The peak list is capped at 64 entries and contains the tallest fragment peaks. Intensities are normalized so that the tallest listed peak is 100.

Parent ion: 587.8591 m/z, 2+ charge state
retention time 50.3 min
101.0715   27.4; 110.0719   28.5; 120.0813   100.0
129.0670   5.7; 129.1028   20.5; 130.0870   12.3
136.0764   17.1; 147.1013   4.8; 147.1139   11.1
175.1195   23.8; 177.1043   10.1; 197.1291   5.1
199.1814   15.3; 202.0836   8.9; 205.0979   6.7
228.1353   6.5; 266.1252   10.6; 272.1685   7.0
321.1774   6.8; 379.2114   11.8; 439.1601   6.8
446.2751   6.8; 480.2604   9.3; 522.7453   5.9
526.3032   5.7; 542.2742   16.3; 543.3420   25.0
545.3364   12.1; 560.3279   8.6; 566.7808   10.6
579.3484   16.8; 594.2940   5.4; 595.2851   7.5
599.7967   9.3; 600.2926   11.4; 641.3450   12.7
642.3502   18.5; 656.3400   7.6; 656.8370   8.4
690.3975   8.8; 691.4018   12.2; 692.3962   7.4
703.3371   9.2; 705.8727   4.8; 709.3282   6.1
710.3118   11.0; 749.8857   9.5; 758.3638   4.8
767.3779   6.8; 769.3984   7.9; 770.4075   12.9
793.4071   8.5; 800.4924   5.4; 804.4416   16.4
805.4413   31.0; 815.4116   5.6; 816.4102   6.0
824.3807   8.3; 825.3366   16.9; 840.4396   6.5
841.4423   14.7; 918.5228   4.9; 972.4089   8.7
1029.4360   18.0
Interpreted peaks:
120.08: immonium F
175.12: y1
579.35: precursor-NH3^2
800.49: b7
Candidate: RGFNLVLISR
Assignment confidence: weak
Alternatives: nothing close

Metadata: Organism: Saccharomyces cerevisiae. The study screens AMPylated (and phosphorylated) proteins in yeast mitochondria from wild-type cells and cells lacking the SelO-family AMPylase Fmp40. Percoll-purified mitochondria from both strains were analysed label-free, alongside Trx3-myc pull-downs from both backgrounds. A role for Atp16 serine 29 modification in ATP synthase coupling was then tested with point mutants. Experimental condition: material: mitochondria; genotype: fmp40 deletion; method: Orbitrap Exploris 480, DDA positive mode. The digestion used trypsin. The fragments were produced by HCD.